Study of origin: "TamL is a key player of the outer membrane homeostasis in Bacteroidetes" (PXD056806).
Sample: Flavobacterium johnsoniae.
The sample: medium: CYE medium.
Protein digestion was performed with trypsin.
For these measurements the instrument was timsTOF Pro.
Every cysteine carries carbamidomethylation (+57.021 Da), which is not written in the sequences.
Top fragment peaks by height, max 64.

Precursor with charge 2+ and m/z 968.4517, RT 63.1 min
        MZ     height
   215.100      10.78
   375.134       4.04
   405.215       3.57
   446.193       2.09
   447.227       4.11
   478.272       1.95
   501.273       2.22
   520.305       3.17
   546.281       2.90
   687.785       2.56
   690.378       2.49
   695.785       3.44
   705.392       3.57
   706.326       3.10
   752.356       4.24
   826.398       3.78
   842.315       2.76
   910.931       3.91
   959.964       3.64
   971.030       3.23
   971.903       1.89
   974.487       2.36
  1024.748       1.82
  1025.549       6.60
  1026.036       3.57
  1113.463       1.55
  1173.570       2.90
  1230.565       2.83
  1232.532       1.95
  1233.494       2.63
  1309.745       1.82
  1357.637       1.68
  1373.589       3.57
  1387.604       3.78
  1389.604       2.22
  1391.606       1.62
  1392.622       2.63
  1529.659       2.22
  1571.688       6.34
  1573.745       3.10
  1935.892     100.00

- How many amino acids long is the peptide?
  Residues: 18.

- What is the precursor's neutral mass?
  1934.889 Da. Working: subtract the proton mass 1.00728 from the m/z, then multiply by 2.

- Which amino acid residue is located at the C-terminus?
  It is lysine (K).

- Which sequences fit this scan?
  - DVAFICGSDEHGVAISMK, probability 0.99

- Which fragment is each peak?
  215.100 is b2+ | 478.272 is y4+ | 705.392 is y7+ | 706.326 is b6+ | 752.356 is y14++ | 910.931 is y17++ | 1173.570 is y11+ | 1230.565 is y12+ | 1373.589 is y13-NH3+ | 1387.604 is b13+ | 1571.688 is b15+ | 1935.892 is precursor+

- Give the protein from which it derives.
  Methionine--tRNA ligase (metG, A5FLM7), residues 46 to 63.